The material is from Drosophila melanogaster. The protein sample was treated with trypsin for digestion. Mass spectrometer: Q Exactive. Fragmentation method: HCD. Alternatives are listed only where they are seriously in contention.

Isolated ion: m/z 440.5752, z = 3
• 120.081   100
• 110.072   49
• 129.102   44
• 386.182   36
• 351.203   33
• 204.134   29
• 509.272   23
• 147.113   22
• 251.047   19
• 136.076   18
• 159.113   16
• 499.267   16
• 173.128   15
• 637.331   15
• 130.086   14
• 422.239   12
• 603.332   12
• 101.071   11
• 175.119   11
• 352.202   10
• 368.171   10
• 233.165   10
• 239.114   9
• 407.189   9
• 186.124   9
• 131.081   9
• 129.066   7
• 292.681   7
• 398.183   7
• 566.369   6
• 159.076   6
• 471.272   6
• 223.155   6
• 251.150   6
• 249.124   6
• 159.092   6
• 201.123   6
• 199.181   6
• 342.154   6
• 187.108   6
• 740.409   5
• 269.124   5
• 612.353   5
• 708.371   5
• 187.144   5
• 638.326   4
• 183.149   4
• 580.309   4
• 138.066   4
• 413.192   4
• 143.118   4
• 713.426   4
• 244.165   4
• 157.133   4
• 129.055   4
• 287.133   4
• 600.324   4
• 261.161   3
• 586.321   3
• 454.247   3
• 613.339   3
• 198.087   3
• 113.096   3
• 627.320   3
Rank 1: FTHILAGASAFGK, high
Modified residues: none; Formula: C62H94N16O16; Calculated mass: 1318.7034 Da; Precursor mass error: +0.3 ppm; Share of listed intensity explained: 68%; Bonds covered: 11 of 12
Labelled peaks:
147.113	y1 +K
204.134	y2 +G
351.203	y3 +F
422.239	y4 +A
509.272	y5 +S
580.309	y6 +A
637.331	y7 +G
708.371	y8 +A
249.124	b2 +FT
386.182	b3 +H
499.267	b4 +I
612.353	b5 +L
740.409	b7 +AG
129.102	y1-H2O
130.086	y1-NH3
186.124	y2-H2O
187.108	y2-NH3
368.171	b3-H2O
471.272	a4
101.071	int AG-CO
129.066	int AG
131.081	int AS-CO
159.076	int AS
223.155	int HI-CO
239.114	int TH
251.150	int HI
287.133	int AGAS
110.072	immonium H
120.081	immonium F